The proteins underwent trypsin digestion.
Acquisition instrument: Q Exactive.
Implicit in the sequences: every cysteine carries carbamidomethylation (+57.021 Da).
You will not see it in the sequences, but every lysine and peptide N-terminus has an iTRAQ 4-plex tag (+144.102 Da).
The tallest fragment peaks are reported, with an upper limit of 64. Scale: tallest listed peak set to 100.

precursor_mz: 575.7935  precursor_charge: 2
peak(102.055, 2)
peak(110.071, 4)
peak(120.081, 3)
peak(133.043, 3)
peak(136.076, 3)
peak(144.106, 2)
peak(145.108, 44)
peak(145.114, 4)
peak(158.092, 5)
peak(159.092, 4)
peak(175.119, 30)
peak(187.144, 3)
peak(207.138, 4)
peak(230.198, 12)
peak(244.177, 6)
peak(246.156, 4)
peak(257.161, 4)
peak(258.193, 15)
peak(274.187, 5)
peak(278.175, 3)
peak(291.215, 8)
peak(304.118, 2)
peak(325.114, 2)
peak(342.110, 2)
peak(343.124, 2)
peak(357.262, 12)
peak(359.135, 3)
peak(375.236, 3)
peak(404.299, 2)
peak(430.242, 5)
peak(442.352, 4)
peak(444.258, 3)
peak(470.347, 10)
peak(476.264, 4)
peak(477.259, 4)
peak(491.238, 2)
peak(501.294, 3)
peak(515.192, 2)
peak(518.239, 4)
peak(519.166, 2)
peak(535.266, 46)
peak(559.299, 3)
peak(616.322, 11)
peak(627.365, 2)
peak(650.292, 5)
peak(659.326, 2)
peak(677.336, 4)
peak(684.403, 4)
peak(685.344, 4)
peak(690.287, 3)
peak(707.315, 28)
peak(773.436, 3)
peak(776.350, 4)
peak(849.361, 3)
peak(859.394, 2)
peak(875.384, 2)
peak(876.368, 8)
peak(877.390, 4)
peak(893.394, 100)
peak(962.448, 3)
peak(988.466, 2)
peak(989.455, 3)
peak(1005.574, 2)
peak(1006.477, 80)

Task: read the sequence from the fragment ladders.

The precursor is at m/z 575.7935, its charge is 2+, and its neutral mass is 1149.572 Da.

The y series is read from the C-terminus and starts from water plus a proton (19.018):
y1 175.119: +156.101 = R
y2 274.187: +99.068 = V
y3 375.236: +101.049 = T
y4 535.266: +160.030 = C(+57.02)
y5 650.292: +115.026 = D
y6 707.315: +57.023 = G
y7 893.394: +186.079 = W
Subtract the last y ion from the whole peptide (MH+): 257.19 = L/I with the terminal +144.10

b-ion ladder, read starting at the N-terminus, from a single proton (1.007):
b1 258.193: +257.186 = L/I with the terminal +144.10
b3 501.294: +243.101 = possibly D + Q, or E + N, or G + W
b4 616.322: +115.028 = D
b5 776.350: +160.028 = C(+57.02)
From the end of the b ladder to the whole peptide (MH+, less water): 356.22 = residues left unassigned

Spectrum assigned to IWGDCTVR (calc. 1149.572 Da). The masses do not tell L from I, so that choice is not read from the ladders.

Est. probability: 99%
Peak assignments: 133.043 imm C(cam), 145.108 whole tag, 158.092 y1-NH3, 159.092 imm W, 175.119 y1, 230.198 a1, 257.161 y2-NH3, 258.193 b1, 274.187 y2, 359.135 int WGD, 375.236 y3, 501.294 b3, 518.239 y4-NH3, 519.166 int WGDC, 535.266 y4, 616.322 b4, 650.292 y5, 690.287 y6-NH3, 707.315 y6, 776.350 b5, 859.394 b6-H2O, 875.384 y7-H2O, 876.368 y7-NH3, 893.394 y7